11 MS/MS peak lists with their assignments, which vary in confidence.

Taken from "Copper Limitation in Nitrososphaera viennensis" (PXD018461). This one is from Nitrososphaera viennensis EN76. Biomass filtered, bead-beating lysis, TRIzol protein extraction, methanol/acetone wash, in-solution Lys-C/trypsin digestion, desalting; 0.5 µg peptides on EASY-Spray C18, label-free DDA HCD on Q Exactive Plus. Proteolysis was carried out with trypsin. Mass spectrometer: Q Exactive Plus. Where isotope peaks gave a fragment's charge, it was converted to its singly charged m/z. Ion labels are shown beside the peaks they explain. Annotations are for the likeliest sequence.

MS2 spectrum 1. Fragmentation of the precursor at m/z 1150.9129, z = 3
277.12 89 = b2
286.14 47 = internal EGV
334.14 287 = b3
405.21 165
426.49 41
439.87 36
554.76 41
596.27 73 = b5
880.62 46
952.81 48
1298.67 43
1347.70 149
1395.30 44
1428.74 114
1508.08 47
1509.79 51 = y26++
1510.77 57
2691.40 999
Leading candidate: FEGVYYPGDYALVDKDGYLWLLGRADDVLK - about even, 60%; other - about even, 40%
Precursor neutral mass: 3449.717 Da

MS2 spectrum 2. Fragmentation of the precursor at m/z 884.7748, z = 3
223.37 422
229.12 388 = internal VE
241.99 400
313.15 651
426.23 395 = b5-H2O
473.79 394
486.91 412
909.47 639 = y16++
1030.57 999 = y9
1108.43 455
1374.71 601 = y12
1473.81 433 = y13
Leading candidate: IGSSVEFDWGTVNMVWGLKENGVK - about even, 60%; other - about even, 40%
Precursor neutral mass: 2651.303 Da

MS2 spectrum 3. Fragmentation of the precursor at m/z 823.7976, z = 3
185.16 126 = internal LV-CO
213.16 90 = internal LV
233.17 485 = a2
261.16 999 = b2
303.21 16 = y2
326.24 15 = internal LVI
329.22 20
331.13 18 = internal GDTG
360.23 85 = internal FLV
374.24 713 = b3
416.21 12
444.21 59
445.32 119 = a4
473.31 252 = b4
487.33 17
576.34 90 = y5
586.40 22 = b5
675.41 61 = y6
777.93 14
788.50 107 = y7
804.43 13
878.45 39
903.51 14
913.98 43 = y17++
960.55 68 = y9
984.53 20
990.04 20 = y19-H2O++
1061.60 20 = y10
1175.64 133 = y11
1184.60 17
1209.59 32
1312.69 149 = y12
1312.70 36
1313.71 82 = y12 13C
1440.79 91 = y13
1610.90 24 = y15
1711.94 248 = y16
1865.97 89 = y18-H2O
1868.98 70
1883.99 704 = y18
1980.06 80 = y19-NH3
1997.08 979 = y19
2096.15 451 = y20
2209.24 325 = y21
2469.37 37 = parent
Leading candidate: LFLVIGDTGIKHNTGDLVSSVRK - almost certain, 99%
Bond coverage: 16 of 22
Precursor neutral mass: 2468.371 Da
Order taken from the database: L1-F2, G9-I10, G15-D16, S19-V21, R22-K23

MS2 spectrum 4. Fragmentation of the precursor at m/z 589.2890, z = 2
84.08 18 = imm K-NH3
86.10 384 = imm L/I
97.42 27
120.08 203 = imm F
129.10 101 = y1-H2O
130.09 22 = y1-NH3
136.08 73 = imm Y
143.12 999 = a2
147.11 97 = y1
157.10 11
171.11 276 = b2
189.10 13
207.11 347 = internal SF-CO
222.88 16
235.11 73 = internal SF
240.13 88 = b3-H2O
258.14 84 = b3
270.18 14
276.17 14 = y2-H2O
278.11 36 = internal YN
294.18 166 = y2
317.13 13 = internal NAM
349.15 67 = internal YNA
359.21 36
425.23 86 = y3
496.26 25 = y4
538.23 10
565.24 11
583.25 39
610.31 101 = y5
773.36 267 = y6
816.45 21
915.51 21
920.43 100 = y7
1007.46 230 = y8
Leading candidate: GLSFYNAMFK - almost certain, 99%
Bond coverage: 8 of 9
Precursor neutral mass: 1176.563 Da
Order taken from the database: G1-L2

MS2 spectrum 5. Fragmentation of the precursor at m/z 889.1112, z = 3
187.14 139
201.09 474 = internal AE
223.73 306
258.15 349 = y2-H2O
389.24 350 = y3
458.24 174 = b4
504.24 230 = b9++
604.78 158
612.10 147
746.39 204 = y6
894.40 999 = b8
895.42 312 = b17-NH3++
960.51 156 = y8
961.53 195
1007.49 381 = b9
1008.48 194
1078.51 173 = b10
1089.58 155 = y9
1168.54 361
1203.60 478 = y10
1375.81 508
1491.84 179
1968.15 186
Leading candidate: RTAEYASDIAEAALNETIEEVIEK - highly likely, 90%
Bond coverage: 9 of 23
Precursor neutral mass: 2664.312 Da
Order taken from the database: R1-E4, Y5-D8, E11-L14, T17-I18, E19-V21, I22-K24

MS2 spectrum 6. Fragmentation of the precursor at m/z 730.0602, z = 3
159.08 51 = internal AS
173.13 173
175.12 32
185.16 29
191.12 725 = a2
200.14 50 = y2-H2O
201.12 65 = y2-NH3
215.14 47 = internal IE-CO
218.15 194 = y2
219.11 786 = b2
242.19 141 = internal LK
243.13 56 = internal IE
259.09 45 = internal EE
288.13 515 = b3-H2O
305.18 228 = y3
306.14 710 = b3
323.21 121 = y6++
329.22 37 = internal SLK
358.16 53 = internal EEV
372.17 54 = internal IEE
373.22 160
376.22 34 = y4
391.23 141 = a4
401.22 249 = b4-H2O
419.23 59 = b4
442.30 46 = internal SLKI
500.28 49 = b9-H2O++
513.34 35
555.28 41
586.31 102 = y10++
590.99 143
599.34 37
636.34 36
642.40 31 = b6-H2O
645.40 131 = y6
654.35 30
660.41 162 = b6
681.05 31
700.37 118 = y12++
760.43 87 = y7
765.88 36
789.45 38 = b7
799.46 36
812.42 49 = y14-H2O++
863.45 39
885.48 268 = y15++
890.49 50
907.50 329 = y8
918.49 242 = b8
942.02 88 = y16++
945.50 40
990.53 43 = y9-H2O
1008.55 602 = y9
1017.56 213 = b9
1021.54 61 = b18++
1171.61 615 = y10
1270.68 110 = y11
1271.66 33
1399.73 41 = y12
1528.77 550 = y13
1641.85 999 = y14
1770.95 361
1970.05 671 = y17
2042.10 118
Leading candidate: FASLKIEEVYTFDRLASAK - almost certain, 99%
Bond coverage: 16 of 18
Precursor neutral mass: 2187.159 Da
Order taken from the database: F1-A2, R14-L15

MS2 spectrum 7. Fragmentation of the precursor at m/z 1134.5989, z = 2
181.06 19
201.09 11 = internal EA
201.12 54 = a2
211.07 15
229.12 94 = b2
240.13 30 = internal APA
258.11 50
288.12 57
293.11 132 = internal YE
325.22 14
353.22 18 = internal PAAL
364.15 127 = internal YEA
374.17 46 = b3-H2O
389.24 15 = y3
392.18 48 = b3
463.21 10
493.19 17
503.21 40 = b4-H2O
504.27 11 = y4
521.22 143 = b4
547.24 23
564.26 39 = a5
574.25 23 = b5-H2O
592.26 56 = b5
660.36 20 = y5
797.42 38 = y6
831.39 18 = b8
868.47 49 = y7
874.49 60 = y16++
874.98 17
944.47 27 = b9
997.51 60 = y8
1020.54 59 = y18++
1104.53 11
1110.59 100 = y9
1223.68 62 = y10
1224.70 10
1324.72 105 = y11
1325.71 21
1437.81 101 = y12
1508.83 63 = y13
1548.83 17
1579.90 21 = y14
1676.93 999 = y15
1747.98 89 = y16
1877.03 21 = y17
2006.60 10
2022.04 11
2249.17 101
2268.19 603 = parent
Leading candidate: EVYEAPAALTIIEAHRDLEK - almost certain, 99%
Bond coverage: 16 of 19
Precursor neutral mass: 2267.183 Da
Order taken from the database: E1-V2, L18-K20

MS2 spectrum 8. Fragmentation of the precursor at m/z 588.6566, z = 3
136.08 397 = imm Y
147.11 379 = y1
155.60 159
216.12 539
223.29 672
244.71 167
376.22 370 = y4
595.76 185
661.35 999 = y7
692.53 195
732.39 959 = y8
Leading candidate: IGGSVAYALSIAAVDSAAK - about even, 60%; other - about even, 40%
Precursor neutral mass: 1762.948 Da

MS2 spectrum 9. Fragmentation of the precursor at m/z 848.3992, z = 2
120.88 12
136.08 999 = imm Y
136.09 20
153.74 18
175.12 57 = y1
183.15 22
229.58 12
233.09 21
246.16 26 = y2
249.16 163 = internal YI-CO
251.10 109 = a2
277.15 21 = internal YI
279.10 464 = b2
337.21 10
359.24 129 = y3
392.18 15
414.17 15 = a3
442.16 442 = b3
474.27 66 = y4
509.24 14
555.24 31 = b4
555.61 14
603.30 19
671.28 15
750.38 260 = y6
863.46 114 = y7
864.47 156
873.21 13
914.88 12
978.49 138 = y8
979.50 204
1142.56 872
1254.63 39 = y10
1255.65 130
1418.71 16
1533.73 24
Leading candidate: YDYIYDIFEDIAR - almost certain, 99%
Bond coverage: 10 of 12
Precursor neutral mass: 1694.784 Da
Order taken from the database: Y1-D2, F8-E9

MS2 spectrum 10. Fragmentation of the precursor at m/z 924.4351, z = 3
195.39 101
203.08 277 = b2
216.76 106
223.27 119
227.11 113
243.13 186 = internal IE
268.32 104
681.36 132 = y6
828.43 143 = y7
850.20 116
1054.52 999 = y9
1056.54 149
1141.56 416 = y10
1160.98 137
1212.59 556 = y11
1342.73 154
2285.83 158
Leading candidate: AMIEAFEDAFTGLYASPEFSQVYGK - highly likely, 90%
Bond coverage: 6 of 24
Precursor neutral mass: 2770.283 Da
Order taken from the database: A1-M2, I3-Y14, P17-E18, S20-K25

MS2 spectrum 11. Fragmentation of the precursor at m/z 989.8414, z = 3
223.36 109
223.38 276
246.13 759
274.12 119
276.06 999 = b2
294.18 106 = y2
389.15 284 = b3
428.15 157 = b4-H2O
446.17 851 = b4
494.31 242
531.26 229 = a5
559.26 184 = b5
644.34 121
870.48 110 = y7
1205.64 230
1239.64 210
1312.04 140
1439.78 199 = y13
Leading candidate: C(cam)DLGIIANQSEDIVSLLQGAGLDKYFK - highly likely, 90%
Bond coverage: 7 of 26
Precursor neutral mass: 2966.502 Da
Order taken from the database: C1-D2, I6-V14, S15-A20, G21-Y25, F26-K27